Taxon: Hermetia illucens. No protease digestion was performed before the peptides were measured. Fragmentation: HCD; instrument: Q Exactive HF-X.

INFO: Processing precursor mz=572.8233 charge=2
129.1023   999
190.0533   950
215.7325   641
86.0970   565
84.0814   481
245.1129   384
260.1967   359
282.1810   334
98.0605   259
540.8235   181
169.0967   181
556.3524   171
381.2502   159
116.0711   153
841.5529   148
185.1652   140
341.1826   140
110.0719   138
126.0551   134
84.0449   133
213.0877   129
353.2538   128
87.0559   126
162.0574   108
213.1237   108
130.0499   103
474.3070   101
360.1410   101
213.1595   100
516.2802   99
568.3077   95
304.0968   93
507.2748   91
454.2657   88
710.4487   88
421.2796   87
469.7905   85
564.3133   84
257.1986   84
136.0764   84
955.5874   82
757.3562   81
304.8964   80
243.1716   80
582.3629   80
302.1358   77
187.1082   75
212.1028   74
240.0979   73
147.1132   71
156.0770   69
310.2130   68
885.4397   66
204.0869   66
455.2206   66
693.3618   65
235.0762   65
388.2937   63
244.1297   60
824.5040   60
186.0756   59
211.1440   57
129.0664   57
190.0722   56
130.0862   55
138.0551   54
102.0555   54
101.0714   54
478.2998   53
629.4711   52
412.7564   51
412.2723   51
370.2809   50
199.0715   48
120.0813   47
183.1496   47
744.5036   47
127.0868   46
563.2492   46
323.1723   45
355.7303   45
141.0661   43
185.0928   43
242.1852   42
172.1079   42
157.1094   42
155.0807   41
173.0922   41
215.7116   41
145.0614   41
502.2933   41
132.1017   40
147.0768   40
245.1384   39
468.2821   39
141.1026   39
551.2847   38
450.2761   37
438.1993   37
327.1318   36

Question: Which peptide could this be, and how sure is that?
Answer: (ac)-M(ox)NPDKLKKL (99%)

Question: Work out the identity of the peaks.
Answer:
mz,ion
190.0533,b1+
86.0970,L/I immonium
84.0814,K-NH3 immonium
260.1967,y2+
540.8235,p-CH4SO++
841.5529,y7+
341.1826,int PDK
87.0559,N immonium
162.0574,a1+
304.0968,b2+
507.2748,b8++
454.2657,int PDKL
421.2796,y7++
469.7905,y8-NH3++
564.3133,p-NH3++
955.5874,y8+
757.3562,b6+
243.1716,y2-NH3+
582.3629,int PDKLK
240.0979,b2-CH4SO+
885.4397,b7+
693.3618,b6-CH4SO+
388.2937,y3+
478.2998,y8++
629.4711,y5+
412.2723,y7-H2O++
370.2809,y3-H2O+
744.5036,y6+
242.1852,y2-H2O+
132.1017,y1+
327.1318,int NPD

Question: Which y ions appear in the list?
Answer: y1, y2, y3, y5, y6, y7 and y8.

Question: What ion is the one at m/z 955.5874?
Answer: The identity of the m/z 955.5874 peak is y8+: the last 8 residues (NPDKLKKL), charge 1+.